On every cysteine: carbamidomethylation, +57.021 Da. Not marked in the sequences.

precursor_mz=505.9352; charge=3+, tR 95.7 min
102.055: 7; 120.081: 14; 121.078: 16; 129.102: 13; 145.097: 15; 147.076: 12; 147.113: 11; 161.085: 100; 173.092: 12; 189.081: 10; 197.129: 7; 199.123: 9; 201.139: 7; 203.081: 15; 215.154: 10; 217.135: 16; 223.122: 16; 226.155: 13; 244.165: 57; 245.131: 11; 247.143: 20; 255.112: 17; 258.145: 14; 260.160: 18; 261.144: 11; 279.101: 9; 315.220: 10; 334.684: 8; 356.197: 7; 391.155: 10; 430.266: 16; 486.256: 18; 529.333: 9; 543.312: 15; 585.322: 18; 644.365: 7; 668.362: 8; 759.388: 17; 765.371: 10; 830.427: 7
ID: KEDLVTADDVSVPK
Conf.: almost certain
Molecular formula: C65H110N16O25
Mass error: +0.6 ppm
Intensity explained: 36%
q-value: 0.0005
Taxon: Physcomitrium patens
Observed mass: 1514.784 Da
Order not fixed by the main ion series: K1-E2, D3-L4, S11-V12
Peak annotations: 147.11 [y1], 244.17 [y2], 430.27 [y4], 529.33 [y5], 644.37 [y6], 759.39 [y7], 830.43 [y8], 258.15 [b2], 486.26 [b4], 585.32 [b5], 129.10 [y1-H2O], 226.16 [y2-H2O], 668.36 [b6-H2O], 334.68 [b6-H2O^2+], 102.06 [imm E]

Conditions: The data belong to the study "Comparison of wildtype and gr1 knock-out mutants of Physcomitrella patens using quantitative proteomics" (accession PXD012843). Biological source: Physcomitrium patens. Conditions of this sample: material: protonema; treatment: low light; mixed genotypes: wild type background (plastid roGFP2 sensor line) and gr1 knockout. Digested with trypsin. Data were collected with HCD fragmentation on Q Exactive.